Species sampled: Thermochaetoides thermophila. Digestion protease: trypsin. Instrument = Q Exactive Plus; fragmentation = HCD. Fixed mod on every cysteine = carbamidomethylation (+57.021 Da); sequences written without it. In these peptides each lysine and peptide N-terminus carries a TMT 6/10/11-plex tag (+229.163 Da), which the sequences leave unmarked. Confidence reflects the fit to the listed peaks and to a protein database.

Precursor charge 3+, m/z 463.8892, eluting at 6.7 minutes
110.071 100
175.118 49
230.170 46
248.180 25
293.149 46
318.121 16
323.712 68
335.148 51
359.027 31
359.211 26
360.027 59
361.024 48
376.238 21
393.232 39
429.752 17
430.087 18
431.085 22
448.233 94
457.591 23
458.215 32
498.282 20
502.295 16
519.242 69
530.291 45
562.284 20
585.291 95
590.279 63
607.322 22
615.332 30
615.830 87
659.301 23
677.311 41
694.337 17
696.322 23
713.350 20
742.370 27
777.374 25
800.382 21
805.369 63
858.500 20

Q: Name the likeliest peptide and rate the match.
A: ECASQHICR (prob. 0.99)

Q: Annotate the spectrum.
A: 110.071 [imm H] | 175.118 [y1] | 230.170 [cleaved tag] | 293.149 [y4++] | 318.121 [y2-NH3] | 335.148 [y2] | 359.211 [b1] | 448.233 [y3] | 458.215 [p-NH3+++] | 519.242 [b2] | 562.284 [a3] | 585.291 [y4] | 590.279 [b3] | 659.301 [b4-H2O] | 677.311 [b4] | 696.322 [y5-NH3] | 713.350 [y5] | 777.374 [a5] | 800.382 [y6] | 805.369 [b5]

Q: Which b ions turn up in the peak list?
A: b1, b2, b3, b4 and b5.

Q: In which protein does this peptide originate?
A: Protein kinase domain-containing protein (CTHT_0070670, G0SHN5, Chaetomium thermophilum), residues 268 to 276.

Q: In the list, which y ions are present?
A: y1, y2, y3, y4, y5 and y6.